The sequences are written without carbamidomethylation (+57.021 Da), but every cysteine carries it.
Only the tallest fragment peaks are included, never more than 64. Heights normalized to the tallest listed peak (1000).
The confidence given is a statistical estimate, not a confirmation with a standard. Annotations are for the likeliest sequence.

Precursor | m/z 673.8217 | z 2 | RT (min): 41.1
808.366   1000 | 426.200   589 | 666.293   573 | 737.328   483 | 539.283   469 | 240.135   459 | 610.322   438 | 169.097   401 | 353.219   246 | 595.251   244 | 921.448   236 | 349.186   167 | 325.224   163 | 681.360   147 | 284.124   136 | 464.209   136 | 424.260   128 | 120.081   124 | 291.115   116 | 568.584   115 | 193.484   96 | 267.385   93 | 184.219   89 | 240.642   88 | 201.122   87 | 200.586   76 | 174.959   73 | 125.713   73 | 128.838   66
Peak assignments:
349.186: y(3)
464.209: y(4)
595.251: y(5)
666.293: y(6)
737.328: y(7)
808.366: y(8)
921.448: y(9)
284.124: b(3)
426.200: b(5)
539.283: b(6)
610.322: b(7)
681.360: b(8)
169.097: internal PA
240.135: internal PAA
353.219: internal PAAL
424.260: internal PAALA
Call: ADPAALAAAMDSSR, probability 0.99
Formula: C54H91N17O21S; Monoisotopic mass: 1345.6296 Da; Explained intensity: 82%; Bond coverage: 8 of 13; Protein's organism: Homo sapiens; Stretches of unproven order: A1-P3, S12-R14

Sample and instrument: This sample is of Homo sapiens origin. Fragmented by HCD.